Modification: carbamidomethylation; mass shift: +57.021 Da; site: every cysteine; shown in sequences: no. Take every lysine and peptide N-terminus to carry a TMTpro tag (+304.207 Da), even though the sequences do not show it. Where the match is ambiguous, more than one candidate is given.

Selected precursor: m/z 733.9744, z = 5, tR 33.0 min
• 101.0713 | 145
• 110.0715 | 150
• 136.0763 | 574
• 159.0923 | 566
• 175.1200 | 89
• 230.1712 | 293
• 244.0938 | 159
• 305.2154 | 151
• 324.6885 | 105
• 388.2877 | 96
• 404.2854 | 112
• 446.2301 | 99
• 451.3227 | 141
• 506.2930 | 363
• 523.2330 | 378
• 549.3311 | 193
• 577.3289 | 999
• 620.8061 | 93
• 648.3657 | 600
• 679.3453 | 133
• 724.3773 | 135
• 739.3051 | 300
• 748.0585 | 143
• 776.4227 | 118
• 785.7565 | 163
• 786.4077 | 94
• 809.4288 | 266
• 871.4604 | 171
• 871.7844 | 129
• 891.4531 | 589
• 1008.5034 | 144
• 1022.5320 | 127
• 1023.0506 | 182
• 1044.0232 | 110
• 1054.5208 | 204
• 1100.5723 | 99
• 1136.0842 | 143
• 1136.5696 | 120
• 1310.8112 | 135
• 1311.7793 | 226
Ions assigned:
577.33,b4
648.37,b5
891.45,b7
136.08,imm. Y
159.09,imm. W
523.23,y4
506.29,b3
739.31,y6
809.43,y16+++
1054.52,b8
871.46,y17+++
785.76,y15+++
244.09,internal QD
305.22,whole tag
110.07,imm. H
101.07,imm. Q
748.06,y14+++
724.38,y13+++
679.35,y9++
776.42,b6
175.12,y1
ID: SGGAAQDYWALAHKEDKADTDTSCR, 99%
Modifications: only the fixed ones
Elemental formula: C138[13C]21H248N38[15N]6O52S
Mass error: -0.1 ppm
Bond coverage: 14 of 24
From protein: IQ motif and SEC7 domain-containing protein 1 (Iqsec1, Q8R0S2)
Residues: 334-358
Organism: Mus musculus
Precursor neutral mass: 3664.836 Da
Stretches of unproven order: S1-G3, H13-D16, K17-D19, T20-D21, T22-C24

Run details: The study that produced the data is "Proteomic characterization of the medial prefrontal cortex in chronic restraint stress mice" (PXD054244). Sample species: Mus musculus. Sample details: material: medial prefrontal cortex. Cleaved with trypsin. Instrument: Orbitrap Fusion Lumos.